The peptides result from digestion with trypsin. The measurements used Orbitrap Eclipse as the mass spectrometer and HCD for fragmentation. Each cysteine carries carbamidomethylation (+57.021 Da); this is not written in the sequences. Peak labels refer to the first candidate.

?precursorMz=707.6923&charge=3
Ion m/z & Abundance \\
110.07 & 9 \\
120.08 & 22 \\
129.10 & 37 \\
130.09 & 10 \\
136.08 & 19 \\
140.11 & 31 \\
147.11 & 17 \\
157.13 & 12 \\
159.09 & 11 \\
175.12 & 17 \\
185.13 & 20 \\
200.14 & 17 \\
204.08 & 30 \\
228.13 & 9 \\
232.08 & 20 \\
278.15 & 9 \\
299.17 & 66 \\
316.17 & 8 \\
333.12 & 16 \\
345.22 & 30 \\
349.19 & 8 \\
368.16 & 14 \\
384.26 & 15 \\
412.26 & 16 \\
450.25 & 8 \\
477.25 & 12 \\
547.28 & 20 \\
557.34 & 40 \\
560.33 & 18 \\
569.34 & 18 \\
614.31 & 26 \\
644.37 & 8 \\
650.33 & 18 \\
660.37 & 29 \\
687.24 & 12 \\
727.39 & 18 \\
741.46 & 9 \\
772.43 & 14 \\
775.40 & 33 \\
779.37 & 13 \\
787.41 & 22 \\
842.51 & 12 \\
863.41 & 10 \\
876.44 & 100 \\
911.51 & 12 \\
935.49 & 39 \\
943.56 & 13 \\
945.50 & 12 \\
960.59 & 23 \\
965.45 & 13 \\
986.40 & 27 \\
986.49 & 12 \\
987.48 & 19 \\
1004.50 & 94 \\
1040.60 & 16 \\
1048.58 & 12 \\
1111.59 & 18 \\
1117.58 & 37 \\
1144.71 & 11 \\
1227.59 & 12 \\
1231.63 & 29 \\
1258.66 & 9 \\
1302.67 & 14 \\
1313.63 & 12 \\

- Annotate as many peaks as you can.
  110.07 immonium H; 120.08 immonium F; 129.10 y1-18; 130.09 y1-17; 147.11 y1; 204.08 a2; 232.08 b2; 278.15 y2; 316.17 internal PAF; 333.12 b3; 349.19 y3; 450.25 internal LHQA; 477.25 y4; 614.31 y5; 727.39 y6; 787.41 y13^2; 863.41 b8; 911.51 y7; 945.50 y16^2; 1111.59 y9; 1258.66 y10

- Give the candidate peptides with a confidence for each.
  CATSKPAFFAEK(+56.03)LHQAMK (90%)

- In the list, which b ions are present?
  b2, b3 and b8.

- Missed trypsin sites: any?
  Zero.

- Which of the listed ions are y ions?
  y1, y2, y3, y4, y5, y6, y7, y9, y10, y13 and y16.